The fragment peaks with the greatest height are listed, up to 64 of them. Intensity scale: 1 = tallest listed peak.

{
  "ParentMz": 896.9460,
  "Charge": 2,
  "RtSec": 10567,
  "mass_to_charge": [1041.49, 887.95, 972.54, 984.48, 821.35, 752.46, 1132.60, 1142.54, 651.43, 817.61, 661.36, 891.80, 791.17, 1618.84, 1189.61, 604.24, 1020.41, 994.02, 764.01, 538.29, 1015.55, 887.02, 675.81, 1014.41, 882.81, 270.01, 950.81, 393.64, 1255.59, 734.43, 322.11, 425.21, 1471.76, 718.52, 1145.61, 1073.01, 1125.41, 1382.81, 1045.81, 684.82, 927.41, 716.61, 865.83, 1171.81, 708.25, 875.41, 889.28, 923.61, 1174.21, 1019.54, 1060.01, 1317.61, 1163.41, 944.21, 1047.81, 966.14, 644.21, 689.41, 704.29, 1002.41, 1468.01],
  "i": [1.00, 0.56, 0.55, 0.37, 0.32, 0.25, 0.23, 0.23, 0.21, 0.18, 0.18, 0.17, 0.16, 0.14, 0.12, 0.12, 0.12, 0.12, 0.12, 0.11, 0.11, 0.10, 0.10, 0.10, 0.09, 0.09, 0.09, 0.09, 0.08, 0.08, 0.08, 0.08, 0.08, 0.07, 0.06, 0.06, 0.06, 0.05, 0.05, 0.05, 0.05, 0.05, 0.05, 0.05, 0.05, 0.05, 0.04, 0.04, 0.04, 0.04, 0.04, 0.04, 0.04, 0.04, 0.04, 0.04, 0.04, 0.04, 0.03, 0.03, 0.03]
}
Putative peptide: [Gln->pyro-Glu]-QVDVLLTGYC[Carbamidomethyl]GPNAFR
Probability: 99%
Molecular formula: C80H121N21O24S
Calculated mass: 1791.8614 Da
Intensity explained: 64%
Bond coverage: 10 of 15
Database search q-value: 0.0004
Protein's organism: Desulfococcus multivorans
Order not shown by the fragments: Q1-V4, P12-A14
Assigned peaks: y9+ at 1041.49, prec-H2O++ at 887.95, b9+ at 972.54, y8+ at 984.48, y7+ at 821.35, b7+ at 752.46, b10+ at 1132.60, y10+ at 1142.54, b6+ at 651.43, y6+ at 661.36, b15+ at 1618.84, b11+ at 1189.61, y5+ at 604.24, b5+ at 538.29, y11+ at 1255.59, b7-H2O+ at 734.43, y2+ at 322.11, b4+ at 425.21, b14+ at 1471.76, b13-H2O+ at 1382.81, y12++ at 684.82

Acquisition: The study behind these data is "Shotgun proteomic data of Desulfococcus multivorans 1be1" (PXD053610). This one is from Desulfococcus multivorans DSM 2059. Sample conditions: strain: 1be1 (DSM 2059); material: cells; extract: whole-cell lysate, tryptic digest (soluble proteins, shotgun). Cleaved with trypsin. Run on Bruker Daltonics amaZon series. Fragments were measured at unit resolution, so match them within 0.5 m/z.